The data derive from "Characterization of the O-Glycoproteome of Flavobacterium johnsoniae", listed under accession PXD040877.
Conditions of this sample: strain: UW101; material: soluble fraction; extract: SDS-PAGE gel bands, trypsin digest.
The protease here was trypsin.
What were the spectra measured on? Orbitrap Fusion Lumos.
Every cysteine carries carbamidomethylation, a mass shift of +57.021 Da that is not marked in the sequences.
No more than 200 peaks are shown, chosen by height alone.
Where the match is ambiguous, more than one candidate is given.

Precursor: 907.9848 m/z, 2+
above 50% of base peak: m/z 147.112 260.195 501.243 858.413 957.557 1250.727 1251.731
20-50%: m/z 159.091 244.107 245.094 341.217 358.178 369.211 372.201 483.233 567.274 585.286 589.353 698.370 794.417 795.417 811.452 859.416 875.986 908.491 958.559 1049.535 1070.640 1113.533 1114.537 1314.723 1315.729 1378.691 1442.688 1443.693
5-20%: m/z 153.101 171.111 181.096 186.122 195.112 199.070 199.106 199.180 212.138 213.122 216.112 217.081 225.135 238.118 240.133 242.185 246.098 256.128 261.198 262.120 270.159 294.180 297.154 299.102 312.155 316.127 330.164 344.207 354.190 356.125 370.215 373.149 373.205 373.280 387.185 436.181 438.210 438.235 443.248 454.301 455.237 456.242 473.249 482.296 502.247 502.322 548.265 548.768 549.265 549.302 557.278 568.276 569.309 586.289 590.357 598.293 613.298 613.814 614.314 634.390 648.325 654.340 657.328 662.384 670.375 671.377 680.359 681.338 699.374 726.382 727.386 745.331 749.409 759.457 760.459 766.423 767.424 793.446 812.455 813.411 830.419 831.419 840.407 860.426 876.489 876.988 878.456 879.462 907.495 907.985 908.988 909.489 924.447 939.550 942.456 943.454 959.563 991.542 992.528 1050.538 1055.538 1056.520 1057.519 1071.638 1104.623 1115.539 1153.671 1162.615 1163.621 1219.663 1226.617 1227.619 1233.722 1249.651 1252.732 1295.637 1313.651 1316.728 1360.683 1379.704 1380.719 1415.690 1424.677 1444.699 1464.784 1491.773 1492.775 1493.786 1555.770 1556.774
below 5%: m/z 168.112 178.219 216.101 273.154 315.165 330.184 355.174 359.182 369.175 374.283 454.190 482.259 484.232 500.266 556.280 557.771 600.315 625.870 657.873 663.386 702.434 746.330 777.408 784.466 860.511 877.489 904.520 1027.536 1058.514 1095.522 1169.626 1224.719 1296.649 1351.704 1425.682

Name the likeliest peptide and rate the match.
1. KGWEPM(+15.99)LPTGISEIIK [99%]

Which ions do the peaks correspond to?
{"147.112": "y1", "159.091": "immonium W", "168.112": "b2-H2O", "171.111": "int(GI)", "181.096": "int(PT-H2O)", "186.122": "b2", "199.070": "int(SE-H2O)", "199.106": "int(PT)", "216.112": "int(GW-CO)", "217.081": "int(SE)", "238.118": "int(PTG-H2O)", "242.185": "y2-H2O", "244.107": "int(GW)", "245.094": "int(PM(+15.99))", "246.098": "int(PM(+15.99)) iso1", "256.128": "int(PTG)", "260.195": "y2", "261.198": "y2 iso1", "312.155": "int(ISE-H2O)", "316.127": "int(WE)", "330.164": "int(ISE)", "344.207": "a3", "354.190": "b3-H2O", "355.174": "b3-NH3", "358.178": "int(PM(+15.99)L)", "359.182": "int(PM(+15.99)L) iso1", "369.211": "int(LPTG)", "370.215": "int(LPTG) iso1", "372.201": "b3", "373.149": "int(GWE)", "373.205": "b3 iso1", "373.280": "y3", "374.283": "y3 iso1", "387.185": "int(GISE)", "443.248": "int(ISEI)", "456.242": "int(PTGIS)", "473.249": "a4", "483.233": "b4-H2O", "484.232": "b4-H2O iso1", "501.243": "b4", "502.247": "b4 iso1", "502.322": "y4", "548.265": "b10-H2O++", "548.768": "b10-H2O++ iso1", "549.265": "b10-H2O++ iso2", "556.280": "int(PM(+15.99)LPT)", "585.286": "int(PTGISE)", "586.289": "int(PTGISE) iso1", "589.353": "y5", "590.357": "y5 iso1", "598.293": "b5", "613.298": "int(PM(+15.99)LPTG)", "613.814": "b11++", "614.314": "b11++ iso1", "625.870": "y12-CH4SO++", "648.325": "b12-H2O++", "657.328": "b12++", "657.873": "y12++", "702.434": "y6", "745.331": "b6", "746.330": "b6 iso1", "759.457": "y7", "760.459": "y7 iso1", "794.417": "b7-CH4SO", "795.417": "b7-CH4SO iso1", "830.419": "a7", "831.419": "a7 iso1", "840.407": "b7-H2O", "858.413": "b7", "859.416": "b7 iso1", "860.426": "b7 iso2", "860.511": "y8", "875.986": "p-CH4SO++", "876.489": "p-CH4SO++ iso1", "876.988": "p-CH4SO++ iso2", "877.489": "p-CH4SO++ iso3", "907.985": "p++", "939.550": "y9-H2O", "957.557": "y9", "958.559": "y9 iso1", "959.563": "y9 iso2", "1049.535": "b10-CH4SO", "1050.538": "b10-CH4SO iso1", "1056.520": "b9", "1057.519": "b9 iso1", "1058.514": "b9 iso2", "1070.640": "y10", "1071.638": "y10 iso1", "1095.522": "b10-H2O", "1113.533": "b10", "1114.537": "b10 iso1", "1115.539": "b10 iso2", "1153.671": "y11-CH4SO", "1162.615": "b11-CH4SO", "1163.621": "b11-CH4SO iso1", "1226.617": "b11", "1227.619": "b11 iso1", "1249.651": "b12-CH4SO", "1250.727": "y12-CH4SO", "1251.731": "y12-CH4SO iso1", "1252.732": "y12-CH4SO iso2", "1295.637": "b12-H2O", "1296.649": "b12-H2O iso1", "1313.651": "b12", "1314.723": "y12", "1315.729": "y12 iso1", "1316.728": "y12 iso2", "1378.691": "b13-CH4SO", "1379.704": "b13-CH4SO iso1", "1380.719": "b13-CH4SO iso2", "1424.677": "b13-H2O", "1425.682": "b13-H2O iso1", "1442.688": "b13", "1443.693": "b13 iso1", "1444.699": "b13 iso2", "1491.773": "b14-CH4SO", "1492.775": "b14-CH4SO iso1", "1493.786": "b14-CH4SO iso2", "1555.770": "b14", "1556.774": "b14 iso1"}

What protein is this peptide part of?
Nicotinate-nucleotide adenylyltransferase (Fjoh_2441, A5FH54), residues 454 to 469.

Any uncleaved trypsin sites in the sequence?
Missed after K1; count 1.

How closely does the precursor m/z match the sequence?
theoretical_mz=907.9897; error=-5.4 ppm.

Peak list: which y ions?
y1, y2, y3, y4, y5, y6, y7, y8, y9, y10 and y12.